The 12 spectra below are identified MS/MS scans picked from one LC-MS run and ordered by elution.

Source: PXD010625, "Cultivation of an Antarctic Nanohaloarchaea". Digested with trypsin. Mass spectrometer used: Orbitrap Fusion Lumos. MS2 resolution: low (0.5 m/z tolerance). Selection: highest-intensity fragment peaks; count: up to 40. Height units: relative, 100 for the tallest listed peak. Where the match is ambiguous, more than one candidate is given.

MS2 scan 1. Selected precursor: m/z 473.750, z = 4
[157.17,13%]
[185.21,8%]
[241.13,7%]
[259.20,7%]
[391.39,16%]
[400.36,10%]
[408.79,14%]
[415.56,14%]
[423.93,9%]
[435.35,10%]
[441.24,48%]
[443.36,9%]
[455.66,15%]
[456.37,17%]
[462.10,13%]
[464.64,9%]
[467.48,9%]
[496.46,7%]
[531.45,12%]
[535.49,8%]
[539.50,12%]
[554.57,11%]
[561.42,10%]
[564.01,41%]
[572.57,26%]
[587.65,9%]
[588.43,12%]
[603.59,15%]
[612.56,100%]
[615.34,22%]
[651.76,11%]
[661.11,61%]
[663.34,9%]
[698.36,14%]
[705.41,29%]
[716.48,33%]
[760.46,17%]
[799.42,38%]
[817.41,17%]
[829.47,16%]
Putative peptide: ALEEEPPGGTTAKDHVLK, probability 0.90
Fragment ions:
[157.17,13%] a2
[185.21,8%] b2
[241.13,7%] none
[259.20,7%] none
[391.39,16%] none
[400.36,10%] none
[408.79,14%] y12³⁺
[415.56,14%] none
[423.93,9%] none
[435.35,10%] none
[441.24,48%] none
[443.36,9%] b4
[455.66,15%] none
[456.37,17%] y8²⁺
[462.10,13%] none
[464.64,9%] none
[467.48,9%] none
[496.46,7%] y4
[531.45,12%] none
[535.49,8%] y10²⁺
[539.50,12%] none
[554.57,11%] none
[561.42,10%] none
[564.01,41%] y11²⁺
[572.57,26%] none
[587.65,9%] none
[588.43,12%] none
[603.59,15%] none
[612.56,100%] y12²⁺
[615.34,22%] none
[651.76,11%] none
[661.11,61%] y13²⁺
[663.34,9%] none
[698.36,14%] none
[705.41,29%] none
[716.48,33%] y14-H2O²⁺
[760.46,17%] none
[799.42,38%] none
[817.41,17%] none
[829.47,16%] none

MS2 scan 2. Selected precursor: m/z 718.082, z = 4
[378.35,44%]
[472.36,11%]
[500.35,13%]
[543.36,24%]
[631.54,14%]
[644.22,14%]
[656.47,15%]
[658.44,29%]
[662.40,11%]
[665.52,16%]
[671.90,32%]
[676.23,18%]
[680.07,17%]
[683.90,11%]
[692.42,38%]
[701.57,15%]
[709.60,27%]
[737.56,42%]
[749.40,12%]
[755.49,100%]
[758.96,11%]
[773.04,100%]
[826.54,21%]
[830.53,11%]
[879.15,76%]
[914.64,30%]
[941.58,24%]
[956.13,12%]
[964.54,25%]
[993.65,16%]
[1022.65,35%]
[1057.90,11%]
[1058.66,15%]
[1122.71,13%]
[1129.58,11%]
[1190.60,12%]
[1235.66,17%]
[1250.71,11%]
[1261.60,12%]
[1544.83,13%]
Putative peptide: VSTGDKERSDDAPDAPDATDAPDATVPR, probability 0.90
Fragment ions:
[378.35,44%] y7²⁺
[472.36,11%] y4
[500.35,13%] none
[543.36,24%] y5
[631.54,14%] b12²⁺
[644.22,14%] none
[656.47,15%] none
[658.44,29%] y6
[662.40,11%] none
[665.52,16%] none
[671.90,32%] none
[676.23,18%] none
[680.07,17%] b13²⁺
[683.90,11%] none
[692.42,38%] none
[701.57,15%] none
[709.60,27%] none
[737.56,42%] b14²⁺
[749.40,12%] none
[755.49,100%] y7
[758.96,11%] none
[773.04,100%] b15²⁺
[826.54,21%] y8
[830.53,11%] none
[879.15,76%] b17²⁺
[914.64,30%] b18²⁺
[941.58,24%] y9
[956.13,12%] none
[964.54,25%] none
[993.65,16%] none
[1022.65,35%] b20²⁺
[1057.90,11%] b21²⁺
[1058.66,15%] none
[1122.71,13%] none
[1129.58,11%] none
[1190.60,12%] b11
[1235.66,17%] none
[1250.71,11%] none
[1261.60,12%] b12
[1544.83,13%] b15

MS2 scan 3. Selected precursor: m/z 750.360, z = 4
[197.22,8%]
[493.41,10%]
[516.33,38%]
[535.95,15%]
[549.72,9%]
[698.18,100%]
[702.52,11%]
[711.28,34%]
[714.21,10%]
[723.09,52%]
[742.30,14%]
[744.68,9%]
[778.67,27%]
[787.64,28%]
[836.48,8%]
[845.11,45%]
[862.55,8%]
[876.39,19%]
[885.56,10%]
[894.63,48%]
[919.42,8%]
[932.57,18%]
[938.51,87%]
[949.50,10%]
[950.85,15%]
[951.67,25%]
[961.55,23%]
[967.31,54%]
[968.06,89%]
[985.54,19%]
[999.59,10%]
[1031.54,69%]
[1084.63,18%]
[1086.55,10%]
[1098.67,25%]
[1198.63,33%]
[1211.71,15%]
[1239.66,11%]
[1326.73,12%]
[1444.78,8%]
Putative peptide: VSGENVRENILVDEPTC(cam)HSC(cam)PVAC(cam)KK, probability 0.99
Fragment ions:
[197.22,8%] none
[493.41,10%] b9²⁺
[516.33,38%] none
[535.95,15%] none
[549.72,9%] b10²⁺
[698.18,100%] none
[702.52,11%] y6
[711.28,34%] none
[714.21,10%] none
[723.09,52%] y12²⁺
[742.30,14%] b7
[744.68,9%] none
[778.67,27%] none
[787.64,28%] y13²⁺
[836.48,8%] none
[845.11,45%] y14²⁺
[862.55,8%] y7
[876.39,19%] y22³⁺
[885.56,10%] y15-H2O²⁺
[894.63,48%] y15²⁺
[919.42,8%] y23³⁺
[932.57,18%] none
[938.51,87%] y24³⁺
[949.50,10%] y8
[950.85,15%] y16²⁺
[951.67,25%] none
[961.55,23%] none
[967.31,54%] y25³⁺
[968.06,89%] none
[985.54,19%] b9
[999.59,10%] none
[1031.54,69%] none
[1084.63,18%] none
[1086.55,10%] y9
[1098.67,25%] b10
[1198.63,33%] none
[1211.71,15%] b11
[1239.66,11%] none
[1326.73,12%] none
[1444.78,8%] y12

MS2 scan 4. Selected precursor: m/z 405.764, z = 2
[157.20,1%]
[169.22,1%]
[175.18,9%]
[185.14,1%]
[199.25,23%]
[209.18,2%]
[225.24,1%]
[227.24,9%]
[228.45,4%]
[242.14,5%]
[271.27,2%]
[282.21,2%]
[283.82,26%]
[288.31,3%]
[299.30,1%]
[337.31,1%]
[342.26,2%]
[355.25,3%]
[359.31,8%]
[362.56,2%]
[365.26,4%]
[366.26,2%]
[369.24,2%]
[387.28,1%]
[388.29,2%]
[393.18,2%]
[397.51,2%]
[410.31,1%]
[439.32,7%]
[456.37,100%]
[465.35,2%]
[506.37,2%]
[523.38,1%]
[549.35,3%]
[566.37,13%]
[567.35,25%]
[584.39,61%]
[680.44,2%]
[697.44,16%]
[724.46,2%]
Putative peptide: LLQPAIR, probability 0.99
Fragment ions:
[157.20,1%] none
[169.22,1%] none
[175.18,9%] y1
[185.14,1%] none
[199.25,23%] a2
[209.18,2%] b2-H2O
[225.24,1%] none
[227.24,9%] b2
[228.45,4%] none
[242.14,5%] none
[271.27,2%] y2-NH3
[282.21,2%] none
[283.82,26%] none
[288.31,3%] y2
[299.30,1%] none
[337.31,1%] none
[342.26,2%] none
[355.25,3%] b3
[359.31,8%] y3
[362.56,2%] none
[365.26,4%] none
[366.26,2%] none
[369.24,2%] none
[387.28,1%] none
[388.29,2%] none
[393.18,2%] none
[397.51,2%] none
[410.31,1%] none
[439.32,7%] y4-NH3
[456.37,100%] y4
[465.35,2%] none
[506.37,2%] none
[523.38,1%] b5
[549.35,3%] none
[566.37,13%] y5-H2O
[567.35,25%] y5-NH3
[584.39,61%] y5
[680.44,2%] y6-NH3
[697.44,16%] y6
[724.46,2%] none

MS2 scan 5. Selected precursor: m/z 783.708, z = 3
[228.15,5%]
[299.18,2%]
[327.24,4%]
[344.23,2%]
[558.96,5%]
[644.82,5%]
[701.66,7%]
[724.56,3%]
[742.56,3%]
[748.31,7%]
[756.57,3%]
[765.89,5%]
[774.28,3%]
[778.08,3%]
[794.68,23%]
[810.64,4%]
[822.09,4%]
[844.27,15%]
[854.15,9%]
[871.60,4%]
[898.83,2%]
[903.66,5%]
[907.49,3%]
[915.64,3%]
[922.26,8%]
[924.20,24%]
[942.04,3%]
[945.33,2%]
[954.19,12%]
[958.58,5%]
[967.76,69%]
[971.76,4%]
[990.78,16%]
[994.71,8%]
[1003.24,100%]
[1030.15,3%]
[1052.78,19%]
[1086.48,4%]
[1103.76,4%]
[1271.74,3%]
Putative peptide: GSTVASC(cam)VGEIGDRDALSQAAER, probability 0.99
Fragment ions:
[228.15,5%] b3-H2O
[299.18,2%] none
[327.24,4%] b4-H2O
[344.23,2%] none
[558.96,5%] y10²⁺
[644.82,5%] y12²⁺
[701.66,7%] y13²⁺
[724.56,3%] none
[742.56,3%] none
[748.31,7%] none
[756.57,3%] none
[765.89,5%] y14²⁺
[774.28,3%] y7
[778.08,3%] none
[794.68,23%] y15²⁺
[810.64,4%] none
[822.09,4%] none
[844.27,15%] y16²⁺
[854.15,9%] none
[871.60,4%] none
[898.83,2%] none
[903.66,5%] none
[907.49,3%] none
[915.64,3%] none
[922.26,8%] none
[924.20,24%] y17²⁺
[942.04,3%] none
[945.33,2%] none
[954.19,12%] none
[958.58,5%] y18-H2O²⁺
[967.76,69%] y18²⁺
[971.76,4%] none
[990.78,16%] none
[994.71,8%] none
[1003.24,100%] y19²⁺
[1030.15,3%] none
[1052.78,19%] y20²⁺
[1086.48,4%] none
[1103.76,4%] none
[1271.74,3%] none

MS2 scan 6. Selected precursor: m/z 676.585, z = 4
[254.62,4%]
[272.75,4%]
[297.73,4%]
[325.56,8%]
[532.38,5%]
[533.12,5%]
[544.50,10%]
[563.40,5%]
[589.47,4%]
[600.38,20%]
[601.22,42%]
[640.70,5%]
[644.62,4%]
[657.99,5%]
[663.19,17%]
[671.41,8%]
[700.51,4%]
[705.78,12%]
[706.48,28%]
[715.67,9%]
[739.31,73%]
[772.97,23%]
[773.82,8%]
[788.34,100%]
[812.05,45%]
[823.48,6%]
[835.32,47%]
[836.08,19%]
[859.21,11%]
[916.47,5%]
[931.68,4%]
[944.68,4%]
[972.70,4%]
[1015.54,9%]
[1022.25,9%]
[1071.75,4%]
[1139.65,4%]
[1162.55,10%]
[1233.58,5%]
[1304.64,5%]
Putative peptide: EAAAFVEGREVDDDVRAMVVPGSQR, probability 0.90
Fragment ions:
[254.62,4%] none
[272.75,4%] y5²⁺
[297.73,4%] none
[325.56,8%] none
[532.38,5%] none
[533.12,5%] none
[544.50,10%] y5
[563.40,5%] none
[589.47,4%] b6
[600.38,20%] y11²⁺
[601.22,42%] none
[640.70,5%] none
[644.62,4%] none
[657.99,5%] y12²⁺
[663.19,17%] none
[671.41,8%] none
[700.51,4%] none
[705.78,12%] y19³⁺
[706.48,28%] y13-H2O²⁺
[715.67,9%] y13²⁺
[739.31,73%] none
[772.97,23%] y14²⁺
[773.82,8%] none
[788.34,100%] none
[812.05,45%] none
[823.48,6%] none
[835.32,47%] y23³⁺
[836.08,19%] none
[859.21,11%] y24³⁺
[916.47,5%] none
[931.68,4%] b9
[944.68,4%] y9
[972.70,4%] b18-H2O²⁺
[1015.54,9%] none
[1022.25,9%] b19-H2O²⁺
[1071.75,4%] b20-H2O²⁺
[1139.65,4%] none
[1162.55,10%] none
[1233.58,5%] none
[1304.64,5%] none

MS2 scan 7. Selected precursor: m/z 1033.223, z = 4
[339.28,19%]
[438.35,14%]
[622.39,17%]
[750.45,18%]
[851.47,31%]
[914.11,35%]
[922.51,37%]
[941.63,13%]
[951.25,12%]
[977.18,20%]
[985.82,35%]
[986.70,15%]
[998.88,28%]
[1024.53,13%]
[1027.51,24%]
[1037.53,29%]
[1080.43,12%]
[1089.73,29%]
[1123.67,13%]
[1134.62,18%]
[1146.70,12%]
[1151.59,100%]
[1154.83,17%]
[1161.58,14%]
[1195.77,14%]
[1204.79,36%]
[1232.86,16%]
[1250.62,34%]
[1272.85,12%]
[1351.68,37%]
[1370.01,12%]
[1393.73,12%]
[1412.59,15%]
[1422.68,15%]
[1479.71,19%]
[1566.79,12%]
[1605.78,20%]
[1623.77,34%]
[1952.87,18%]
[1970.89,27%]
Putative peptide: ESGQNLGAEHGVDVEDDM(ox)APIQVVGSGATVNDATQNAFDR, probability 0.90
Fragment ions:
[339.28,19%] none
[438.35,14%] none
[622.39,17%] y5
[750.45,18%] y6
[851.47,31%] y7
[914.11,35%] none
[922.51,37%] y8
[941.63,13%] b18-H2O²⁺
[951.25,12%] none
[977.18,20%] none
[985.82,35%] b19²⁺
[986.70,15%] none
[998.88,28%] none
[1024.53,13%] none
[1027.51,24%] none
[1037.53,29%] y9
[1080.43,12%] b11 or y21²⁺
[1089.73,29%] none
[1123.67,13%] none
[1134.62,18%] y10-NH3
[1146.70,12%] none
[1151.59,100%] y10
[1154.83,17%] b22²⁺
[1161.58,14%] b12-H2O
[1195.77,14%] b23-H2O²⁺
[1204.79,36%] b23²⁺
[1232.86,16%] none
[1250.62,34%] y11
[1272.85,12%] none
[1351.68,37%] y12
[1370.01,12%] none
[1393.73,12%] b14
[1412.59,15%] none
[1422.68,15%] y13
[1479.71,19%] y14
[1566.79,12%] y15
[1605.78,20%] y16-H2O
[1623.77,34%] y16
[1952.87,18%] b19-H2O
[1970.89,27%] b19

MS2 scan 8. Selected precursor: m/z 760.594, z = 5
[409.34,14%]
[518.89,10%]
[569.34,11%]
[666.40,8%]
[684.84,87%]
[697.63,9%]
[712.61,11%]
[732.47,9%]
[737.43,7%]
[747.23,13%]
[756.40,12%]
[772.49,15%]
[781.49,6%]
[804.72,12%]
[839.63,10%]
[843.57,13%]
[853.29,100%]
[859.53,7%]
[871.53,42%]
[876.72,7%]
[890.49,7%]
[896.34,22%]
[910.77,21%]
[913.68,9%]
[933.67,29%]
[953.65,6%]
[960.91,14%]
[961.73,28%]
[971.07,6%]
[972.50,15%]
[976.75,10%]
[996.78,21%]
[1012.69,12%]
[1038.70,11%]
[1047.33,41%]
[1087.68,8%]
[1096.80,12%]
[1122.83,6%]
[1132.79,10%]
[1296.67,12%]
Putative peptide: LPREEFVPAAGQGAIAVTATDPDVIEDVRSAVDHPR, probability 0.90
Fragment ions:
[409.34,14%] y3
[518.89,10%] y9²⁺
[569.34,11%] none
[666.40,8%] none
[684.84,87%] none
[697.63,9%] y12²⁺
[712.61,11%] b14²⁺
[732.47,9%] none
[737.43,7%] none
[747.23,13%] y13²⁺
[756.40,12%] none
[772.49,15%] b6
[781.49,6%] y7
[804.72,12%] b16²⁺ or y14²⁺
[839.63,10%] none
[843.57,13%] a7
[853.29,100%] y15²⁺
[859.53,7%] none
[871.53,42%] b7
[876.72,7%] none
[890.49,7%] none
[896.34,22%] none
[910.77,21%] y16²⁺
[913.68,9%] none
[933.67,29%] none
[953.65,6%] none
[960.91,14%] none
[961.73,28%] none
[971.07,6%] y29-H2O³⁺
[972.50,15%] none
[976.75,10%] none
[996.78,21%] y18²⁺
[1012.69,12%] none
[1038.70,11%] none
[1047.33,41%] y19²⁺
[1087.68,8%] none
[1096.80,12%] y20²⁺ or b22²⁺
[1122.83,6%] none
[1132.79,10%] none
[1296.67,12%] none

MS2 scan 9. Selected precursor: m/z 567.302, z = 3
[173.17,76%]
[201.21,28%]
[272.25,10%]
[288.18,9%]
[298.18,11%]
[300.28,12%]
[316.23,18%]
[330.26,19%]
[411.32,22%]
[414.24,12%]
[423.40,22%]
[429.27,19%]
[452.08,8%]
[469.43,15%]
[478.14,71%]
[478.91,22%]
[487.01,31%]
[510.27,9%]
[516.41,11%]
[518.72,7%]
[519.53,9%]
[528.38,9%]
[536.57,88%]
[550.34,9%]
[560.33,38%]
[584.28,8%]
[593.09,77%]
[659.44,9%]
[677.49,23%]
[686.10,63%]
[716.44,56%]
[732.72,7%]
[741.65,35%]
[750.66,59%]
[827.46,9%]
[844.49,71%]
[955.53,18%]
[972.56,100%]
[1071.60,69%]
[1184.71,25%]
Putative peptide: SIEWLVQQGVHFTR, probability 0.99
Fragment ions:
[173.17,76%] a2
[201.21,28%] b2
[272.25,10%] none
[288.18,9%] none
[298.18,11%] none
[300.28,12%] none
[316.23,18%] none
[330.26,19%] b3
[411.32,22%] none
[414.24,12%] none
[423.40,22%] none
[429.27,19%] none
[452.08,8%] none
[469.43,15%] none
[478.14,71%] none
[478.91,22%] none
[487.01,31%] y8²⁺
[510.27,9%] none
[516.41,11%] b4
[518.72,7%] none
[519.53,9%] none
[528.38,9%] none
[536.57,88%] y9²⁺
[550.34,9%] none
[560.33,38%] y4
[584.28,8%] none
[593.09,77%] y10²⁺
[659.44,9%] y5
[677.49,23%] none
[686.10,63%] y11²⁺
[716.44,56%] y6
[732.72,7%] none
[741.65,35%] none
[750.66,59%] y12²⁺
[827.46,9%] y7-NH3
[844.49,71%] y7
[955.53,18%] y8-NH3
[972.56,100%] y8
[1071.60,69%] y9
[1184.71,25%] y10

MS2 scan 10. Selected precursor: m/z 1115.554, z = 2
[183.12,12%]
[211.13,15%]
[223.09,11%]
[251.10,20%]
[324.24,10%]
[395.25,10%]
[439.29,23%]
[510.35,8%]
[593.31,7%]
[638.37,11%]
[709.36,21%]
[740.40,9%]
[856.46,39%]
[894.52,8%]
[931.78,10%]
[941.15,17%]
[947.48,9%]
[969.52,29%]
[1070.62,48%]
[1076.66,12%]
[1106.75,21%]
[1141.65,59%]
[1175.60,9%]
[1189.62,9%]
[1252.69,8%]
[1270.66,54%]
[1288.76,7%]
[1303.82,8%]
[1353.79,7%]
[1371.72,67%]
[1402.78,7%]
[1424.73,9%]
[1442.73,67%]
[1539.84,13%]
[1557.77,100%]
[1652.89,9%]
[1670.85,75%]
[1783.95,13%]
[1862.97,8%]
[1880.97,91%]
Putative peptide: SYVPILDATEATLFANEGYR, probability 0.99
Fragment ions:
[183.12,12%] none
[211.13,15%] none
[223.09,11%] a2
[251.10,20%] b2
[324.24,10%] none
[395.25,10%] y3
[439.29,23%] none
[510.35,8%] none
[593.31,7%] none
[638.37,11%] y5
[709.36,21%] y6
[740.40,9%] none
[856.46,39%] y7
[894.52,8%] none
[931.78,10%] none
[941.15,17%] y17²⁺
[947.48,9%] none
[969.52,29%] y8
[1070.62,48%] y9
[1076.66,12%] none
[1106.75,21%] precursor-H2O²⁺
[1141.65,59%] y10
[1175.60,9%] none
[1189.62,9%] none
[1252.69,8%] y11-H2O
[1270.66,54%] y11
[1288.76,7%] none
[1303.82,8%] none
[1353.79,7%] y12-H2O
[1371.72,67%] y12
[1402.78,7%] none
[1424.73,9%] y13-H2O
[1442.73,67%] y13
[1539.84,13%] y14-H2O
[1557.77,100%] y14
[1652.89,9%] y15-H2O
[1670.85,75%] y15
[1783.95,13%] y16
[1862.97,8%] y17-H2O
[1880.97,91%] y17

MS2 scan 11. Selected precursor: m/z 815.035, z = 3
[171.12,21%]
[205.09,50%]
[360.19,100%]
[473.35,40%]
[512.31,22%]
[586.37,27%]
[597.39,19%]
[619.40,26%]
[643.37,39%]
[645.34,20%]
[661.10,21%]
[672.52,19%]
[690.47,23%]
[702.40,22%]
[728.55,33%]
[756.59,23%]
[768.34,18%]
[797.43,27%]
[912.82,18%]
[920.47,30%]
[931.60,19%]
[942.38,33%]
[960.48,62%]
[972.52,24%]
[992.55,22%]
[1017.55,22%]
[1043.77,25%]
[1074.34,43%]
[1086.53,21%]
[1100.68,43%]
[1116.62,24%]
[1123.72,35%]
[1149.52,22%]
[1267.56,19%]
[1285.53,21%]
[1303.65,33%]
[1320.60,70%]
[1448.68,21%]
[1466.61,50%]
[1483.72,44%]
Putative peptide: VVYEQADDNDNGYPFDLLGLGE, probability 0.90
Fragment ions:
[171.12,21%] a2
[205.09,50%] y2
[360.19,100%] none
[473.35,40%] b4-H2O
[512.31,22%] none
[586.37,27%] none
[597.39,19%] none
[619.40,26%] b5
[643.37,39%] none
[645.34,20%] none
[661.10,21%] b12²⁺
[672.52,19%] none
[690.47,23%] b6
[702.40,22%] none
[728.55,33%] none
[756.59,23%] none
[768.34,18%] none
[797.43,27%] none
[912.82,18%] none
[920.47,30%] b8
[931.60,19%] none
[942.38,33%] none
[960.48,62%] y9
[972.52,24%] none
[992.55,22%] none
[1017.55,22%] b9-NH3
[1043.77,25%] none
[1074.34,43%] none
[1086.53,21%] none
[1100.68,43%] none
[1116.62,24%] none
[1123.72,35%] y10
[1149.52,22%] b10
[1267.56,19%] none
[1285.53,21%] none
[1303.65,33%] none
[1320.60,70%] b12
[1448.68,21%] none
[1466.61,50%] none
[1483.72,44%] b13

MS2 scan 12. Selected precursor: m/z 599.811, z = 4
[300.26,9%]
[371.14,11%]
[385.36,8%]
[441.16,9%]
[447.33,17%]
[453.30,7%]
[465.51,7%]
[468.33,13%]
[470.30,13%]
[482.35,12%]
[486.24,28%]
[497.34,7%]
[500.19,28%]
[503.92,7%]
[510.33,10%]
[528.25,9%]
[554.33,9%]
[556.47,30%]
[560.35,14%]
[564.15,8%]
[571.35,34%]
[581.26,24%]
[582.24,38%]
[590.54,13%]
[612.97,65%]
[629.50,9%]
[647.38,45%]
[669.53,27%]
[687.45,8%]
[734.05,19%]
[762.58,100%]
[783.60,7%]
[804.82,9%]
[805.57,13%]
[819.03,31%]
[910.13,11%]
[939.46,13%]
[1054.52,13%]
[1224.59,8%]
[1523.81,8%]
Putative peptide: AANAHERMDDLIEGLLSLATAGK, probability 0.99
Fragment ions:
[300.26,9%] a4
[371.14,11%] none
[385.36,8%] none
[441.16,9%] none
[447.33,17%] y5
[453.30,7%] none
[465.51,7%] none
[468.33,13%] none
[470.30,13%] none
[482.35,12%] none
[486.24,28%] none
[497.34,7%] none
[500.19,28%] none
[503.92,7%] none
[510.33,10%] none
[528.25,9%] none
[554.33,9%] none
[556.47,30%] b10²⁺
[560.35,14%] y6
[564.15,8%] none
[571.35,34%] none
[581.26,24%] none
[582.24,38%] none
[590.54,13%] none
[612.97,65%] b11²⁺
[629.50,9%] y7-H2O
[647.38,45%] y7
[669.53,27%] b12²⁺
[687.45,8%] none
[734.05,19%] b13²⁺
[762.58,100%] b14²⁺
[783.60,7%] none
[804.82,9%] none
[805.57,13%] none
[819.03,31%] b15²⁺
[910.13,11%] b17-H2O²⁺
[939.46,13%] none
[1054.52,13%] none
[1224.59,8%] b11
[1523.81,8%] b14